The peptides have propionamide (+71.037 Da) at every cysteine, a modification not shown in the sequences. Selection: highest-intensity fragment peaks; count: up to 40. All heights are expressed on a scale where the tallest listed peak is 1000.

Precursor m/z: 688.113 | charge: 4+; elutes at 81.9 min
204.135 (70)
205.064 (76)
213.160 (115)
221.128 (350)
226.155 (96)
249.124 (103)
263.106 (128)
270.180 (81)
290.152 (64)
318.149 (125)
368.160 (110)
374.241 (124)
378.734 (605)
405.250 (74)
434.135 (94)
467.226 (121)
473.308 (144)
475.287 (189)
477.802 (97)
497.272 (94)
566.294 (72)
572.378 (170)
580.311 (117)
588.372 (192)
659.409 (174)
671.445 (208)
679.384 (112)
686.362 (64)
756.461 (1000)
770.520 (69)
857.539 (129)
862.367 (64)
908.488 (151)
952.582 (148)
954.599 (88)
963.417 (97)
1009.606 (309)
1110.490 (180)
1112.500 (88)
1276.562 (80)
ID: IVGYFVSGCDPTIM[Oxidation]GIGPVPAISGALK (confidence 0.90)
Calculated monoisotopic mass: 2748.4230 Da
Share of listed intensity explained: 59%
Bond coverage: 11 of 26
Protein: 3-ketoacyl-CoA thiolase, mitochondrial (ACAA2, Q3T0R7)
Taxon: Bos taurus
Order taken from the database: I1-V2, Y4-F5, S7-D10, P11-I16, P18-V19, S23-K27
Peak identities:
m/z 205.064: int(M[Oxidation]G)
m/z 213.160: b2
m/z 270.180: b3
m/z 318.149: int(IM[Oxidation]G)
m/z 368.160: int(GYF)
m/z 378.734: y8 2+
m/z 434.135: int(SGCD)
m/z 467.226: int(VGYF)
m/z 475.287: y5
m/z 497.272: int(PAISGA)
m/z 580.311: b5
m/z 588.372: y6
m/z 659.409: y7
m/z 679.384: b6
m/z 756.461: y8
m/z 952.582: y10
m/z 1009.606: y11
m/z 1112.500: b10
Likely also present: TFYGLHEDFPSVVVVGLGK/3 at m/z 688.70, with y2 204.135, b2 249.124, y4 374.241, y5 473.308, y6 572.378, y7 671.445, y10 954.599, b8 963.417, b9 1110.490

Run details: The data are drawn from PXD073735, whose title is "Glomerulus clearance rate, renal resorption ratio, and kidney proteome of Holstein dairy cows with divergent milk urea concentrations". The sample analysed here came from Bos taurus. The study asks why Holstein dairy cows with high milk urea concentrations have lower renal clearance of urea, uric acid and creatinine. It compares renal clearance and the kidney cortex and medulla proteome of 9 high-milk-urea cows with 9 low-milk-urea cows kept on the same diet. Sample conditions: strain: German Holstein; material: kidney cortex and medulla; medium: total mixed ration, 15% crude protein. Proteolysis: trypsin. Spectra from Q Exactive HF.